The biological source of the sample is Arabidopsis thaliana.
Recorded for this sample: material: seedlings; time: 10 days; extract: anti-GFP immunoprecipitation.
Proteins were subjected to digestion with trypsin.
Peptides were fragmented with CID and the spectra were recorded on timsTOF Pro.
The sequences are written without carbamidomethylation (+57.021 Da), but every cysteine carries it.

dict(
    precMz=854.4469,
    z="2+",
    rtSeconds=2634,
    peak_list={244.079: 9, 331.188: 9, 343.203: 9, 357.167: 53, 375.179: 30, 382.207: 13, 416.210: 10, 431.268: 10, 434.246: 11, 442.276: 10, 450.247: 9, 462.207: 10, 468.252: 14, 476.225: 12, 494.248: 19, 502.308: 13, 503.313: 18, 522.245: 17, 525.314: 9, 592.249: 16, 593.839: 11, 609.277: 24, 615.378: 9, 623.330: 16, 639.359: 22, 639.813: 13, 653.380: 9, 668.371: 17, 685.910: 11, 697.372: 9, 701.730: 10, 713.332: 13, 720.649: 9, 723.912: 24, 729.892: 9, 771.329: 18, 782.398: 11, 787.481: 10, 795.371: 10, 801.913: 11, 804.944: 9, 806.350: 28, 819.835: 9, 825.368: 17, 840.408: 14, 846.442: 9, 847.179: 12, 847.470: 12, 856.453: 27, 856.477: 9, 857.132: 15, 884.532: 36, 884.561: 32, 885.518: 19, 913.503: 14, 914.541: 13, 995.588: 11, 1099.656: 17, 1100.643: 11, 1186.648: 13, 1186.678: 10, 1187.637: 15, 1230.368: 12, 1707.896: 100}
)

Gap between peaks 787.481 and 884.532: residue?
The peaks are 97.051 apart, matching proline (P) with residue mass 97.053.

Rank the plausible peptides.
1) CTLFSSQPATLAANVK, confident, 99%

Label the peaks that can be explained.
b2-H2O 244.079
y3-NH3 343.203
b3-H2O 357.167
b3 375.179
y4 431.268
a4 494.248
y5 502.308
b4 522.245
int PATLAA 525.314
y12^2 593.839
b5 609.277
y14^2 723.912
y8 787.481
b7-H2O 806.350
y9 884.532
y12 1186.648
parent 1707.896

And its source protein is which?
Exocyst complex component SEC10a (SEC10a, X5JA13), residues 515 to 530; the same sequence is also encoded elsewhere (other genes: 6).

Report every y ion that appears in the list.
y4, y5, y8, y9, y12 and y14.

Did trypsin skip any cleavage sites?
None present.